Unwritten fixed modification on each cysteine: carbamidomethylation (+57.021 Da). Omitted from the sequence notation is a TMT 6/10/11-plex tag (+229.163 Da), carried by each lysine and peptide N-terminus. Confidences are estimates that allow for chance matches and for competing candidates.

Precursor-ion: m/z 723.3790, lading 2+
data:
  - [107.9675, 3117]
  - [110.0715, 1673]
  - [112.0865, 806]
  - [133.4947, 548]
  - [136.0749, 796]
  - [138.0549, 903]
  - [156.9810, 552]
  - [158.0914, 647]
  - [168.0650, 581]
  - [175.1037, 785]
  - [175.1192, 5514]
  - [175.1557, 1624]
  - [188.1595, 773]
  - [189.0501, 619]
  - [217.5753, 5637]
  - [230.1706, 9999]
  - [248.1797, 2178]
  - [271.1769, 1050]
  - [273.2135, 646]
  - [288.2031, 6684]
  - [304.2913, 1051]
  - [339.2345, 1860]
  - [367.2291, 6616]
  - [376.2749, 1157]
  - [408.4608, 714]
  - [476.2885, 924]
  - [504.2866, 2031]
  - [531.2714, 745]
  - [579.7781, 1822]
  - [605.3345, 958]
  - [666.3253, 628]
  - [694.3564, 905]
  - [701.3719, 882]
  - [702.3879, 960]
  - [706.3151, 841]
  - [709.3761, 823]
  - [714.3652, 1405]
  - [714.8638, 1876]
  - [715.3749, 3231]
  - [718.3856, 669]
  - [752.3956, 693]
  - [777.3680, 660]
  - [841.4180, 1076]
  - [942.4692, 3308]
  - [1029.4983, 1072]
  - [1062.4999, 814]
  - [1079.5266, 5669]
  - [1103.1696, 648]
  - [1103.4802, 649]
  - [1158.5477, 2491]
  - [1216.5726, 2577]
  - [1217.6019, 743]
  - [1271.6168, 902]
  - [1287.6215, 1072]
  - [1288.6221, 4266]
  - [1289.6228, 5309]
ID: HHTFYNELR, almost certain
PTMs: only the fixed ones
Elemental formula: C63[13C]4H97N18[15N]O17
Monoisotopic mass: 1444.7414 Da
Ions assigned:
| m/z | ion |
|---|---|
| 110.07 | imm. H |
| 112.09 | imm. R-NH3 |
| 136.07 | imm. Y |
| 158.09 | y1-NH3 |
| 175.12 | y1 |
| 230.17 | intact tag |
| 271.18 | y2-NH3 |
| 288.20 | y2 |
| 339.23 | a1 |
| 367.23 | b1 |
| 476.29 | a2 |
| 504.29 | b2 |
| 579.78 | b7++ |
| 605.33 | b3 |
| 694.36 | y5 |
| 714.37 | parent-H2O++ |
| 714.86 | parent-NH3++ |
| 752.40 | b4 |
| 841.42 | y6 |
| 942.47 | y7 |
| 1029.50 | b6 |
| 1062.50 | y8-NH3 |
| 1079.53 | y8 |
| 1158.55 | b7 |
| 1271.62 | b8 |

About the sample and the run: Source species: Rattus norvegicus. Conditions of this sample: material: adenohypophysis; multiplexed conditions: negative control and GnRH (gonadorelin) treated. Proteolytic enzyme: trypsin. Acquisition details: instrument Q Exactive HF, fragmentation HCD.